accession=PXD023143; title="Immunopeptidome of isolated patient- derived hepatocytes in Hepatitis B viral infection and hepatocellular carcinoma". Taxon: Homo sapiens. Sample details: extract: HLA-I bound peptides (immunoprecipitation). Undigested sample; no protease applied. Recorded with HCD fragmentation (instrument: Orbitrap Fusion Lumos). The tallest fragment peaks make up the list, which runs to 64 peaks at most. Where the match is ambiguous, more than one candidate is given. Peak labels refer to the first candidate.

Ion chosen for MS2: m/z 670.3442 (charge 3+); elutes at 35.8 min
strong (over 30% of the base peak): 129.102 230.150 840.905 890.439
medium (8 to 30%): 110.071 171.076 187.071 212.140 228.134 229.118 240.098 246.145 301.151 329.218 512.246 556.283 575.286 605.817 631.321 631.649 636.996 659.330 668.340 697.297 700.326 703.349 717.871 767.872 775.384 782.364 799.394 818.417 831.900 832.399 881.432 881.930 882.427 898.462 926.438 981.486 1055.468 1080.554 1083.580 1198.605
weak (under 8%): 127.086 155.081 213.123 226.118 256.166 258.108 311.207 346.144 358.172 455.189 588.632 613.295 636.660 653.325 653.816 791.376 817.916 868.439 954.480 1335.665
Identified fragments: y2+ +QV (246.145), y4+ +HE (512.246), y5+ +T (613.295), y6+ +S (700.326), y7+ +V (799.394), y8+ +V (898.462), y10+ +GK (1083.580), y11+ +D (1198.605), y12+ +H (1335.665), y12++ (668.340), y13++ +V (717.871), y14++ +D (775.384), y15++ +M (840.905), y16++ +V (890.439), y17++ +K (954.480), y17+++ (636.660), b2+ +TK (230.150), b3+ +V (329.218), b5+ +MD (575.286), b8+ +VHD (926.438), b10++ +GK (556.283), b11++ +V (605.817), b15++ (817.916), y2-H2O+ (228.134), y2-NH3+ (229.118), y7-NH3+ (782.364), y8-NH3+ (881.432), y12-H2O++ (659.330), y15-H2O++ (831.900), y16-NH3++ (881.930), b2-H2O+ (212.140), b2-NH3+ (213.123), b3-H2O+ (311.207), internal-EQ-H2O (240.098), internal-EQ (258.108), internal-DGK (301.151), internal-VMD (346.144), internal-STHE (455.189), imm H (110.071), y17+++ M+1 (636.996), b15++ M+1 (818.417), y15-H2O++ M+1 (832.399), y16-NH3++ M+1 (882.427)
Interpretation: TKVMDVHDGKVVSTHEQV
P(correct): 99%
Modifications: none
Elemental formula: C85H141N25O29S
Calculated monoisotopic mass: 2008.0048 Da
Mass error: +3.0 ppm
Share of listed intensity explained: 72%
Cleavages seen: 15 of 17
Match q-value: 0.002
Neutral mass: 2008.011 Da